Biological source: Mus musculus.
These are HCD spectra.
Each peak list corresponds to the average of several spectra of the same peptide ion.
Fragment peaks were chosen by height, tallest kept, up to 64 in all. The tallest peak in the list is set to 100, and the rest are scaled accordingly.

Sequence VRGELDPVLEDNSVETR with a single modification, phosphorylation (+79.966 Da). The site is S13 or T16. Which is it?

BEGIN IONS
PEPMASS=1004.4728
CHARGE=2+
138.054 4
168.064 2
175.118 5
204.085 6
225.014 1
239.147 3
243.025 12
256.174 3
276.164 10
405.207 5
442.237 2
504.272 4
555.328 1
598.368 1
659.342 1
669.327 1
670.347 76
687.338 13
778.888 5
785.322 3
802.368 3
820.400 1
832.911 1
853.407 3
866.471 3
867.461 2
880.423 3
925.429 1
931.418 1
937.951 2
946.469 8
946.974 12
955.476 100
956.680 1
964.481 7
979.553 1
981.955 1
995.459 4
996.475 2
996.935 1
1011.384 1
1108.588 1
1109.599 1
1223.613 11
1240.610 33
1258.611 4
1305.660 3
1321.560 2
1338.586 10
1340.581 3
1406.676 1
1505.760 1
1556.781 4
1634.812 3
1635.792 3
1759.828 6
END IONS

The fragment evidence, y2 at 276.164, y3 at 405.207 and y4 at 504.272, agrees with S13 but not with T16. VRGELDPVLEDNS(+79.97)VETR, modified at S13.

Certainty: firm
Peak identities: y1 at 175.12 | b2-NH3 at 239.15 | b2 at 256.17 | y2 at 276.16 | y3 at 405.21 | b4 at 442.24 | y4 at 504.27 | b5 at 555.33 | b12++ at 669.33 | b6 at 670.35 | y6-H3PO4 at 687.34 | y6 at 785.32 | b14++ at 802.37 | b8 at 866.47 | b8 M+1 at 867.46 | y8-H3PO4 at 931.42 | precursor-H3PO4++ at 955.48 | b9 at 979.55 | precursor-H2O++ at 995.46 | y8-H2O at 1011.38 | b10 at 1108.59 | b10 M+1 at 1109.60 | b11 at 1223.61 | y11-H3PO4 at 1240.61 | y11-NH3 at 1321.56 | y11 at 1338.59 | b13-H3PO4 at 1406.68 | b14-H3PO4 at 1505.76 | b15-H3PO4 at 1634.81 | b15-H3PO4 M+1 at 1635.79